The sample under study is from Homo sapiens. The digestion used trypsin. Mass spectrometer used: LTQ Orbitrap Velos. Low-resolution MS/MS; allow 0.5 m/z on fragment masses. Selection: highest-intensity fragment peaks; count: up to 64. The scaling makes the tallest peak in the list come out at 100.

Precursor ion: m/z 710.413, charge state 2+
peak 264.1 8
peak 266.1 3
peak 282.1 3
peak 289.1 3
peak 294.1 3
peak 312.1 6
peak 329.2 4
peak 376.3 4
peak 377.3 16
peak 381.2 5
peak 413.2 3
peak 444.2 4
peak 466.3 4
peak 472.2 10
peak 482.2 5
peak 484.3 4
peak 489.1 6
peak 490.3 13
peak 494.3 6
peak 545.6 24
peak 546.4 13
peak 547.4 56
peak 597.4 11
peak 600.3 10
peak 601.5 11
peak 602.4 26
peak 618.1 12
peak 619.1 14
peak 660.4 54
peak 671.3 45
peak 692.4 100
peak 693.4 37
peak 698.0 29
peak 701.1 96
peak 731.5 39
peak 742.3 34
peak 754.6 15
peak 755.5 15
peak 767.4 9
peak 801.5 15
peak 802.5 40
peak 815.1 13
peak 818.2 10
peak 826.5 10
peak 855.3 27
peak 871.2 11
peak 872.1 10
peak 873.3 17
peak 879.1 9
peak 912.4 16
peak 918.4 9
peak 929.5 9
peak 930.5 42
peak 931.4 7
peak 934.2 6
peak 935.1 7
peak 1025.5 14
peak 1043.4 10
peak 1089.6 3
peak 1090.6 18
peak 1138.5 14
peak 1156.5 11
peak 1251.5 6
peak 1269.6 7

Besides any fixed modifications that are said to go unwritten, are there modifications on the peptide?
Yes, the peptide bears carbamidomethylation on C4 and a SILAC label on K13.

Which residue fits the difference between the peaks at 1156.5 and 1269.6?
Difference 113.1, in line with leucine or isoleucine (L/I) (residue mass 113.1).

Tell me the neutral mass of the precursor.
Mass (neutral) 1418.811 Da, computed as (m/z − 1.00728) × 2.

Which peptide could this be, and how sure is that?
ESLC(cam)QAALGLILK(+4) (secure)

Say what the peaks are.
264.1	y2
312.1	b3-H2O
377.3	y3
472.2	b4-H2O
490.3	y4
547.4	y5
600.3	b5-H2O
602.4	y11++
618.1	b5
660.4	y6
671.3	b6-H2O
701.1	precursor-H2O++
731.5	y7
742.3	b7-H2O
802.5	y8
855.3	b8-H2O
873.3	b8
912.4	b9-H2O
930.5	y9
931.4	y9 13C
1025.5	b10-H2O
1043.4	b10
1090.6	y10
1138.5	b11-H2O
1156.5	b11
1251.5	b12-H2O
1269.6	b12

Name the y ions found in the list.
y2, y3, y4, y5, y6, y7, y8, y9, y10 and y11.

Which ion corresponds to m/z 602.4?
The signal at m/z 602.4 is annotated y11++: the last 11 residues (LCQAALGLILK), charge 2+.